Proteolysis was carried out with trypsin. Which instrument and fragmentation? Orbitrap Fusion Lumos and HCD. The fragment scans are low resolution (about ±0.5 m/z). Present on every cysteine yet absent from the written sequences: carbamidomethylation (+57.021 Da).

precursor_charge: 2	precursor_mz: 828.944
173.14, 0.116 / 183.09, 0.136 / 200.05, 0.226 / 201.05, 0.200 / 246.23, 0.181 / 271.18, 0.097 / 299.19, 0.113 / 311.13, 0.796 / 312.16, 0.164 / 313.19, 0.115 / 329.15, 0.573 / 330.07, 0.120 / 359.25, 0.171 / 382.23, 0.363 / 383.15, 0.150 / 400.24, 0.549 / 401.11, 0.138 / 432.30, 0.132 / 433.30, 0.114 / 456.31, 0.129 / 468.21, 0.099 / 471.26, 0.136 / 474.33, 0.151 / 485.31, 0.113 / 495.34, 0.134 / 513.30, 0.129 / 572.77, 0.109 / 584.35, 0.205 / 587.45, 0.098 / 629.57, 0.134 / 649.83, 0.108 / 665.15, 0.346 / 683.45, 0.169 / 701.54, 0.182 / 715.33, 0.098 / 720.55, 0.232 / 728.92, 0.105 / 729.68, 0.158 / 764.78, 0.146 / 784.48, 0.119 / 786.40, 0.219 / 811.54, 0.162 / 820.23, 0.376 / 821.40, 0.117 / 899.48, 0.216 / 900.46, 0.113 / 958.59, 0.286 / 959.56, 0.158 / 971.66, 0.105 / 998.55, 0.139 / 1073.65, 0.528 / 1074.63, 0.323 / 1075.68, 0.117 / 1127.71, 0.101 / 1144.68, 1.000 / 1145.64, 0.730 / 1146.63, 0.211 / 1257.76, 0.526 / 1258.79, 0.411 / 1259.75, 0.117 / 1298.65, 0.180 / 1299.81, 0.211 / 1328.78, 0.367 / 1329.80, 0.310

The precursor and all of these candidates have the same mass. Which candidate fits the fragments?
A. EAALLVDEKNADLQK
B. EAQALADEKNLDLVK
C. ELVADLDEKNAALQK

EAQALADEKNLDLVK, listed as B.

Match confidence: firm, 99%
Peak assignments: a2 at 173.14, b2-H2O at 183.09, y2 at 246.23, b3-H2O at 311.13, b3 at 329.15, y3 at 359.25, b4-H2O at 382.23, b4 at 400.24, b4 isotope at 401.11, y4-H2O at 456.31, y4 at 474.33, a5 at 485.31, b5-H2O at 495.34, b5 at 513.30, y10++ at 572.77, b6 at 584.35, y5 at 587.45, y11++ at 629.57, b12++ at 649.83, y12++ at 665.15, y6-H2O at 683.45, y6 at 701.54, y13++ at 728.92, parent-H2O++ at 820.23, y8 at 958.59, y8 isotope at 959.56, y9 at 1073.65, y9 isotope at 1074.63, y10 at 1144.68, y10 isotope at 1145.64, y11 at 1257.76, y11 isotope at 1258.79, b12 at 1298.65, y12 at 1328.78, y12 isotope at 1329.80